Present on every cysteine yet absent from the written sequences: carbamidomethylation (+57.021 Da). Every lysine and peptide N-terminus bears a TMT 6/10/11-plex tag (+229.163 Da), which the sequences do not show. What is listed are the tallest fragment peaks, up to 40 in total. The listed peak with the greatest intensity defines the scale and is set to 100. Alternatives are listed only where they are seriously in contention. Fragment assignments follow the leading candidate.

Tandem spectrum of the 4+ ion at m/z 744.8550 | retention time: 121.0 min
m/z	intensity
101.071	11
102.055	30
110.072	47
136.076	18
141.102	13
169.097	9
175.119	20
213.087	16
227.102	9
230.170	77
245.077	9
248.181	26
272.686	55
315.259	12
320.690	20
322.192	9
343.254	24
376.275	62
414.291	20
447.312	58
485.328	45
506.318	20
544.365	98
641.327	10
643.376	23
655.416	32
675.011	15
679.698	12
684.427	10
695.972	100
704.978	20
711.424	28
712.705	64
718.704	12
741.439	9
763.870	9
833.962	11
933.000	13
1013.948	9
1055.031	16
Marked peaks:
ion	m/z
y1 +K	376.275
y2 +A	447.312
y3 +P	544.365
y3²⁺	272.686
b1 +I	343.254
b2 +A	414.291
b3 +A	485.328
b5 +PE	711.424
b8²⁺ +LQK	655.416
b10²⁺ +GD	741.439
a1	315.259
int AP-CO	141.102
int AP	169.097
int PE	227.102
int ED	245.077
Imm-Q	101.071
Imm-E	102.055
intact tag	230.170
ID: IAAPELQKGDS[Phospho]DS[Phospho]EEDEPAK, probability 0.90
Formula: C112[13C]12H203N26[15N]3O50P2 | Cleavages seen: 9 of 19 | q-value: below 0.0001 | Species: Mus musculus | Precursor neutral mass: 2975.391 Da | Order not shown by the fragments: P4-E5, L6-K8, G9-D10, S11-E17

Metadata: Sample from Mus musculus. Sample conditions: method: TMT labelled, phosphopeptide enrichment, LC-MS/MS. Digestion protease: trypsin. Precursor fragmentation: HCD.